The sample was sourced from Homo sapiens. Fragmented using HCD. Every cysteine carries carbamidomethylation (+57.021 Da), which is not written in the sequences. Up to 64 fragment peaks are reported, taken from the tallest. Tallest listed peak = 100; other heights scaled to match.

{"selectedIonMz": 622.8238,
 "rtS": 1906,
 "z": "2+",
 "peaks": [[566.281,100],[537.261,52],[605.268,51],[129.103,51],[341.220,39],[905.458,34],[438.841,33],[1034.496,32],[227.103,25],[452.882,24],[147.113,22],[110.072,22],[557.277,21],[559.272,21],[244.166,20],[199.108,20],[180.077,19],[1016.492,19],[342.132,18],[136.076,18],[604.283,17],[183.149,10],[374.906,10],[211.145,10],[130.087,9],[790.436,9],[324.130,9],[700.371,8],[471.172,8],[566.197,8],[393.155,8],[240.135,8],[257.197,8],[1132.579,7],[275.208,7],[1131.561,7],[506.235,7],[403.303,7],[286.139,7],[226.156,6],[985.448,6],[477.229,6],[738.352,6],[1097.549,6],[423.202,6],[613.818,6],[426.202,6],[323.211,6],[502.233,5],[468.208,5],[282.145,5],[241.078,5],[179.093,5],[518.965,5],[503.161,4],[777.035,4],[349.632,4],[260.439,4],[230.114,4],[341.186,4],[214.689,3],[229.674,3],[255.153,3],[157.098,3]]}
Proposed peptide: LPEDEEEKKK
Est. probability: 99%
Precursor error: +2.8 ppm; Matched intensity: 41%; Bond coverage: 7 of 9; Observed mass: 1243.633 Da; Order taken from the database: none
What each peak is:
- 129.10: y1-18
- 130.09: y1-17
- 147.11: y1
- 183.15: a2
- 211.15: b2
- 257.20: y2-18
- 275.21: y2
- 342.13: internal PED
- 403.30: y3
- 471.17: internal PEDE
- 503.16: internal EDEE
- 557.28: y9-18^2+
- 566.28: y9^2+
- 613.82: p-18^2+
- 790.44: y6
- 905.46: y7
- 1016.49: y8-18
- 1034.50: y8
- 1131.56: y9